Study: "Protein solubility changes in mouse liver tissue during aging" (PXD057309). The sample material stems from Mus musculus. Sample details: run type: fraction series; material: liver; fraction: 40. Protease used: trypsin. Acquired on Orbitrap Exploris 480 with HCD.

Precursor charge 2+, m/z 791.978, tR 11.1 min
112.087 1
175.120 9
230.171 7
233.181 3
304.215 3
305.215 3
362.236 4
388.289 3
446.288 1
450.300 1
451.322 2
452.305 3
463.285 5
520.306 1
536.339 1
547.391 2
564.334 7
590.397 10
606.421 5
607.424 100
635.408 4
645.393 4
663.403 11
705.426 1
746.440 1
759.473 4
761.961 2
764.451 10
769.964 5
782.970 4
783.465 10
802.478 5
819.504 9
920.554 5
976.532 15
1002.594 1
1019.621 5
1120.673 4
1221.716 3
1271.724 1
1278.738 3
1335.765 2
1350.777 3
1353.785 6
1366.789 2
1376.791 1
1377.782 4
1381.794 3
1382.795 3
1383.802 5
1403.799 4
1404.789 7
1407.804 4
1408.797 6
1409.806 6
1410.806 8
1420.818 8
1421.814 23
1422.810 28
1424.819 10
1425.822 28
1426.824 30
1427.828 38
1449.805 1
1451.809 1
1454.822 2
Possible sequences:
1. [+304.2071]-GTTVTPDK[+304.2071]R, probability 0.99
PTMs: a TMTpro tag on the N-terminus and a TMTpro tag on K8
Molecular formula: C56[13C]14H121N15[15N]4O21
Calculated mass: 1581.9336 Da
Share of listed intensity explained: 46%
Measured neutral mass: 1581.941 Da
Residues whose order the peaks leave open: P6-D7
Ion assignments: 175.120 y1 +R, 607.424 y2 +K[+304.2071], 819.504 y4 +PD, 920.554 y5 +T, 1019.621 y6 +V, 1120.673 y7 +T, 1221.716 y8 +T, 362.236 b1 +[+304.2071]-G, 463.285 b2 +T, 564.334 b3 +T, 663.403 b4 +V, 764.451 b5 +T, 976.532 b7 +PD, 590.397 y2-NH3, 705.426 y3-NH3, 802.478 y4-NH3, 1002.594 y6-NH3, 645.393 b4-H2O, 746.440 b5-H2O, 536.339 a3, 635.408 a4, 782.970 prec-H2O^2, 783.465 prec-NH3^2, 112.087 Imm-R-NH3, 305.215 whole tag